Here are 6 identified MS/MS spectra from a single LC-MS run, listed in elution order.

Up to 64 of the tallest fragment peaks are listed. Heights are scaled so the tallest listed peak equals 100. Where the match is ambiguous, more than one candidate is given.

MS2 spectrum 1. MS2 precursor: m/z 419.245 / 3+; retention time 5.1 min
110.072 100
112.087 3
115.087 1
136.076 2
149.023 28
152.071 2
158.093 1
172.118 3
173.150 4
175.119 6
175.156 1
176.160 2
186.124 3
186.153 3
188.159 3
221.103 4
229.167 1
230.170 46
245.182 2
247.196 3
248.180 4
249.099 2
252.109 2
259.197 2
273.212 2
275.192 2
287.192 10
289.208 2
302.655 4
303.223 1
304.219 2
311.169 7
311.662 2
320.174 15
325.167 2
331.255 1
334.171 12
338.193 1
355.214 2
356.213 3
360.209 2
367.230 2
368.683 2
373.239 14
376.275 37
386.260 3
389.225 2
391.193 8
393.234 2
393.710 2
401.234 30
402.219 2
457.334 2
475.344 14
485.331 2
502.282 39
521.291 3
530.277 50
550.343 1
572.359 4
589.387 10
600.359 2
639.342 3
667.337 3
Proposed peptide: [+229.1629]-GNEHNVK[+229.1629]
Estimated confidence: 99%
Next best: none
Elemental formula: C48[13C]8H92N14[15N]2O16 | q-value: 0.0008 | Taxon: Pisum sativum
Labelled peaks: 376.275 = y1; 475.344 = y2; 589.387 = y3; 287.192 = b1; 401.234 = b2; 530.277 = b3; 667.337 = b4; 334.171 = b4(2+); 391.193 = b5(2+); 457.334 = y2-18; 572.359 = y3-17; 355.214 = y4-17(2+); 325.167 = b4-18(2+); 259.197 = a1; 373.239 = a2; 502.282 = a3; 639.342 = a4; 252.109 = int. HN; 110.072 = Imm-H; 230.170 = tag ion

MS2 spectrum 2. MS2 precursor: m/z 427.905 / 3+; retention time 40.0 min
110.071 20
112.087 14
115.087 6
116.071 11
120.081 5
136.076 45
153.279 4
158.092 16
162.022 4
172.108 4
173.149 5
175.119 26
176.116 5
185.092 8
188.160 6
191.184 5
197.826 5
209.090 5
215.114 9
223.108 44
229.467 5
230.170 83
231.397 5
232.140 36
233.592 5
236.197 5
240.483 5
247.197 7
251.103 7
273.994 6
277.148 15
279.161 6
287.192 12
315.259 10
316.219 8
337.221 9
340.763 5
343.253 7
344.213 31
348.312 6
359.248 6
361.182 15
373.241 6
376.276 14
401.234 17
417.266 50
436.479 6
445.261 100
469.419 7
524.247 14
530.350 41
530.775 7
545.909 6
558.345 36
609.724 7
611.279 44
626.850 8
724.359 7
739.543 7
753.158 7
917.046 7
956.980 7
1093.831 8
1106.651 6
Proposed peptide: [+229.1629]-GGTLISYEGR
Estimated confidence: 99%
Next best: none
Elemental formula: C53[13C]4H93N14[15N]O18 | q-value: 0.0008
Labelled peaks: 175.119 = y1; 232.140 = y2; 361.182 = y3; 524.247 = y4; 611.279 = y5; 724.359 = y6; 287.192 = b1; 344.213 = b2; 445.261 = b3; 558.345 = b4; 158.092 = y1-17; 215.114 = y2-17; 316.219 = a2; 417.266 = a3; 530.350 = a4; 223.108 = int. SY-28; 251.103 = int. SY; 112.087 = Imm-R-17; 136.076 = Imm-Y; 230.170 = tag ion

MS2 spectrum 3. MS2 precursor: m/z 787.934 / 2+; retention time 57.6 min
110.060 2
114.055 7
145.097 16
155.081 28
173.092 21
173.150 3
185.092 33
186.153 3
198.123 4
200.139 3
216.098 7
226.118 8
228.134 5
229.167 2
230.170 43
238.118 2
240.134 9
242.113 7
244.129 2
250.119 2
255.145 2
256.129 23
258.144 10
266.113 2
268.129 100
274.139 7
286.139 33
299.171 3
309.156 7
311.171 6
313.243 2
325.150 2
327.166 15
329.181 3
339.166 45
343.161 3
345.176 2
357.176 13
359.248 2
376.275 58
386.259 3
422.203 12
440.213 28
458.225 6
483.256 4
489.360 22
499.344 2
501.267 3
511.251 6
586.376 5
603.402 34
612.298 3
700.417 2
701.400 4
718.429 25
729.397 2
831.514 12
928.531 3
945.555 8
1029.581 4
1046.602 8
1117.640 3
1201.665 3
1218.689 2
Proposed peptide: [+42.0106]-AATATATNLDNLK[+229.1629]
Estimated confidence: 99%
Next best: none
Elemental formula: C64[13C]4H116N17[15N]O24 | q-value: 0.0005 | Taxon: Pisum sativum
Labelled peaks: 376.275 = y1; 489.360 = y2; 603.402 = y3; 718.429 = y4; 831.514 = y5; 945.555 = y6; 1046.602 = y7; 1117.640 = y8; 1218.689 = y9; 114.055 = b1; 185.092 = b2; 286.139 = b3; 357.176 = b4; 458.225 = b5; 359.248 = y1-17; 586.376 = y3-17; 700.417 = y4-18; 701.400 = y4-17; 928.531 = y6-17; 1029.581 = y7-17; 1201.665 = y9-17; 268.129 = b3-18; 339.166 = b4-18; 440.213 = b5-18; 511.251 = b6-18; 612.298 = b7-18; 258.144 = a3; 329.181 = a4; 145.097 = int. AT-28; 155.081 = int. AT-18; 173.092 = int. AT; 200.139 = int. NL-28; 216.098 = int. TN; 226.118 = int. ATA-18; 228.134 = int. NL; 244.129 = int. ATA; 256.129 = int. TAT-18; 274.139 = int. TAT; 343.161 = int. NLD; 345.176 = int. ATAT; 230.170 = tag ion

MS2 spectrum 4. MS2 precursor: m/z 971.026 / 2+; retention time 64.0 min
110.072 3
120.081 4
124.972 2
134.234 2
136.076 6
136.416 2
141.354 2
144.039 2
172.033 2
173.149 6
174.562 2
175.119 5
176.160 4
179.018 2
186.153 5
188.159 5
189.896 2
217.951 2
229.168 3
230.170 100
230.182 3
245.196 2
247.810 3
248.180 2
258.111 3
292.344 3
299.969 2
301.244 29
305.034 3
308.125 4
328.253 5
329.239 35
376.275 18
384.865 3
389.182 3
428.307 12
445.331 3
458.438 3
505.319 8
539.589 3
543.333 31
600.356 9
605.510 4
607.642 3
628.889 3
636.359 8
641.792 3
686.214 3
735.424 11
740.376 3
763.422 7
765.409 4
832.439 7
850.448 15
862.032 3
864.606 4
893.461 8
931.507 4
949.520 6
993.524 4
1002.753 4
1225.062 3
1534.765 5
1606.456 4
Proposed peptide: [+229.1629]-VVDGYSVVQEMEK[+229.1629]
Estimated confidence: 99%
Next best: none
Elemental formula: C80[13C]8H143N17[15N]2O27S | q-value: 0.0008
Labelled peaks: 376.275 = y1; 505.319 = y2; 636.359 = y3; 765.409 = y4; 893.461 = y5; 329.239 = b1; 428.307 = b2; 543.333 = b3; 600.356 = b4; 763.422 = b5; 850.448 = b6; 949.520 = b7; 832.439 = b6-18; 931.507 = b7-18; 301.244 = a1; 735.424 = a5; 258.111 = int. QE; 308.125 = int. GYS; 136.076 = Imm-Y; 230.170 = tag ion

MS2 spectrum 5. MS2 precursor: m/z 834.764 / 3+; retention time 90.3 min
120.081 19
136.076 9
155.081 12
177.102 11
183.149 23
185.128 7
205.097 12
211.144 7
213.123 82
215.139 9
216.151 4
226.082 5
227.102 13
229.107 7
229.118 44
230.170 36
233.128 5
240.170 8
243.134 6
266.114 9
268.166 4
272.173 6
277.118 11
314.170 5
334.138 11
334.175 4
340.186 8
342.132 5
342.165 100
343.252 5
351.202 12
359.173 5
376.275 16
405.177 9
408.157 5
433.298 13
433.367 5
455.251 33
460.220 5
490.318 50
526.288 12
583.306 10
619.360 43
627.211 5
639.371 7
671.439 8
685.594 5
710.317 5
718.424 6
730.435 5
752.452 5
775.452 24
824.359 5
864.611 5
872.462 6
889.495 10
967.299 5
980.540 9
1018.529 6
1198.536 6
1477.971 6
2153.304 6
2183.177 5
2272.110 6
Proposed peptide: [+42.0106]-AVEIAGFEMVQGPIENGVEGGK[+229.1629]
Estimated confidence: 99%
Next best: none
Elemental formula: C107[13C]4H177N26[15N]O36S | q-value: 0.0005 | Taxon: Pisum sativum
Labelled peaks: 376.275 = y1; 433.298 = y2; 490.318 = y3; 619.360 = y4; 718.424 = y5; 775.452 = y6; 889.495 = y7; 1018.529 = y8; 213.123 = b2; 342.165 = b3; 455.251 = b4; 526.288 = b5; 583.306 = b6; 351.202 = y5-17(2+); 872.462 = y7-17; 185.128 = a2; 314.170 = a3; 155.081 = int. GP; 177.102 = int. GF-28; 183.149 = int. PI-28; 205.097 = int. GF; 211.144 = int. PI; 215.139 = int. EI-28; 229.118 = int. VE; 243.134 = int. EI; 268.166 = int. GPI; 277.118 = int. FE; 334.138 = int. GFE; 340.186 = int. PIE; 359.173 = int. MVQ; 405.177 = int. AGFE; 408.157 = int. FEM; 120.081 = Imm-F; 230.170 = tag ion

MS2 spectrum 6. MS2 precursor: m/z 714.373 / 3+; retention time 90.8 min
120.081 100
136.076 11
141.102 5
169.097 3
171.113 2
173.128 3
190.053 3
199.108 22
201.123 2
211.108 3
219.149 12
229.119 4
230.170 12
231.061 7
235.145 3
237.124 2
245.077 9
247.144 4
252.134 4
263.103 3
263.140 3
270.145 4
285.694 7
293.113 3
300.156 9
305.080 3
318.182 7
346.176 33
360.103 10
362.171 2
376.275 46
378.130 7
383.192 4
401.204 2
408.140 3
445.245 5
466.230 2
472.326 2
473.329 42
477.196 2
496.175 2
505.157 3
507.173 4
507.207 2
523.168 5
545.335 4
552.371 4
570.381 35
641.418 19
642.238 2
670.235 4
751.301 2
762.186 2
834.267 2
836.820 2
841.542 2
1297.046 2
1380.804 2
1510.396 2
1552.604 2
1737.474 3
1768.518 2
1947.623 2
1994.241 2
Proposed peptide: [+42.0106]-GVFVFDDEYVSTVAPPK[+229.1629]
Estimated confidence: 99%
Next best: none
Elemental formula: C98[13C]4H150N19[15N]O30 | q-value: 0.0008
Labelled peaks: 376.275 = y1; 473.329 = y2; 570.381 = y3; 285.694 = y3(2+); 641.418 = y4; 841.542 = y6; 199.108 = b2; 346.176 = b3; 445.245 = b4; 552.371 = y3-18; 171.113 = a2; 318.182 = a3; 141.102 = int. AP-28; 169.097 = int. AP; 173.128 = int. TV-28; 201.123 = int. TV; 219.149 = int. VF-28; 231.061 = int. DD; 235.145 = int. YV-28; 245.077 = int. DE; 247.144 = int. VF; 263.103 = int. FD; 263.140 = int. YV; 293.113 = int. EY; 360.103 = int. DDE; 362.171 = int. VFD; 378.130 = int. FDD; 408.140 = int. DEY; 477.196 = int. VFDD; 507.173 = int. FDDE; 507.207 = int. DEYV; 523.168 = int. DDEY; 120.081 = Imm-F; 136.076 = Imm-Y; 230.170 = tag ion

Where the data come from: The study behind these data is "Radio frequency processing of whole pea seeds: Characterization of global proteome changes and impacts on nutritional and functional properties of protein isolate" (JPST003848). The sample under study is from Lathyrus oleraceus subsp. oleraceus. Recorded for this sample: material: seed protein isolate. Protein cleavage by trypsin. Precursors were fragmented using HCD; instrument: Q Exactive.